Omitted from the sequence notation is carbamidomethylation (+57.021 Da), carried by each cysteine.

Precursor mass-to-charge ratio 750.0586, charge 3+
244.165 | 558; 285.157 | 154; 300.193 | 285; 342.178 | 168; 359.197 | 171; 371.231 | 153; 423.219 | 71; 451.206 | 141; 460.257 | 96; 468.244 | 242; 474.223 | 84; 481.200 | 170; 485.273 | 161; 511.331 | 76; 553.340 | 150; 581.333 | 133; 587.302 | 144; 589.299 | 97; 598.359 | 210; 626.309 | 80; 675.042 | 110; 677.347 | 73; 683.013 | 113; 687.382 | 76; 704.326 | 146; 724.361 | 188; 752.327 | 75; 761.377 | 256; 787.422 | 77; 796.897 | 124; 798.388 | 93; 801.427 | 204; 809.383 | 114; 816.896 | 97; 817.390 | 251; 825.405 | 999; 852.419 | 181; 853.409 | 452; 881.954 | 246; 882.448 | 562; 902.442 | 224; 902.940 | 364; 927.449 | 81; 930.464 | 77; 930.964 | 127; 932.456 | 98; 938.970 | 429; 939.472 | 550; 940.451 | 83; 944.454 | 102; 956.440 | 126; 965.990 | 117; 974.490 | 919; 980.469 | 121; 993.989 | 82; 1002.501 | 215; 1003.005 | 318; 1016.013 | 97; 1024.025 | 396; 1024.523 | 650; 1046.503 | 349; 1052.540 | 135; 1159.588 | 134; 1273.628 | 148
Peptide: SLVANLGAANHFTVQHLDDPK as its M+1 isotope 90%
Mods: none
Theoretical neutral mass: 2246.1444 Da
Residues whose order the peaks leave open: S1-L2, A9-F12, T13-V14, P20-K21
Fragment matches:
- y(15)++, 825.405
- y(18)++, 974.490
- y(19)++ isotope, 1024.523
- y(16)++ isotope, 882.448
- y(2), 244.165
- y(17)++ isotope, 939.472
- y(17)++, 938.970
- y(19)++, 1024.025
- b(19)++ isotope, 1003.005
- b(3), 300.193
- y(13)++, 761.377
- y(15)-NH3++ isotope, 817.390
- y(16)++, 881.954
- b(5)-NH3, 468.244
- b(19)++, 1002.501
- b(6), 598.359
- y(6), 724.361
- y(7), 852.419
- y(3), 359.197
- b(5), 485.273
- internal-VAN, 285.157
- b(4), 371.231
- y(5), 587.302
- y(9), 1052.540
- b(6)-NH3, 581.333
- y(17)-NH3++ isotope, 930.964
- y(14)++, 796.897
- y(18)-NH3++, 965.990
- y(15)-NH3++, 816.896
- y(4), 474.223
- b(19)-NH3++, 993.989
- y(17)-NH3++, 930.464

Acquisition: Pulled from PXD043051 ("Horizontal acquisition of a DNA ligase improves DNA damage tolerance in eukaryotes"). The origin of the sample is Adineta vaga. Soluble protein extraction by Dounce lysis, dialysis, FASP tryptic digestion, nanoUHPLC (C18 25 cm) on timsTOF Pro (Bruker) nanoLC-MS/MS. Conditions of this sample: material: whole animal soluble protein extract. Enzyme used for proteolysis: trypsin. Acquisition was done on timsTOF Pro.